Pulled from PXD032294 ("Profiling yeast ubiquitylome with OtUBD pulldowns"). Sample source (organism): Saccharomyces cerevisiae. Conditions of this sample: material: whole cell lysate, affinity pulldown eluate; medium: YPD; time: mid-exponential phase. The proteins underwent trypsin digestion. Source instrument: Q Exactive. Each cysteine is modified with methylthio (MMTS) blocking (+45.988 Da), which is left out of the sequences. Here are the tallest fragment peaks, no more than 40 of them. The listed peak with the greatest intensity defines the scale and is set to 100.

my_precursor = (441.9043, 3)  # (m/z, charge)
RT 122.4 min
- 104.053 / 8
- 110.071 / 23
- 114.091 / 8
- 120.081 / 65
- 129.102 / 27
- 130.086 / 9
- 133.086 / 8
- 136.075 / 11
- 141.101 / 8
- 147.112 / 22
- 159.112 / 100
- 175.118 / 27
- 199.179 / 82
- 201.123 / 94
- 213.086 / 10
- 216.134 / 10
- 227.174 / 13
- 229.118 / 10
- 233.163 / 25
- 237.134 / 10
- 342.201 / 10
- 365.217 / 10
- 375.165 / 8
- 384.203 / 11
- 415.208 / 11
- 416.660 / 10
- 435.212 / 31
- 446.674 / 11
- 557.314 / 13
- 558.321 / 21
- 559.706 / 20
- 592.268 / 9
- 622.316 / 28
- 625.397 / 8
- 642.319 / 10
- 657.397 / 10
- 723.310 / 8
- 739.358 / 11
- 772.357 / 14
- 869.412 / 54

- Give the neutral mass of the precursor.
  1322.691 Da, the result of (m/z minus 1.00728) times 3.

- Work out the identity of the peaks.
  147.11 is y(1) | 415.21 is y(3) | 772.36 is y(6) | 869.41 is y(7) | 435.21 is y(7)(2+) | 227.17 is b(2) | 342.20 is b(3) | 129.10 is y(1)-18 | 130.09 is y(1)-17 | 199.18 is a(2) | 592.27 is internal PDLEH | 723.31 is internal PDLEHM | 104.05 is imm(M) | 110.07 is imm(H)

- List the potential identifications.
  LIDIPDLEHMK
Confidence: 99%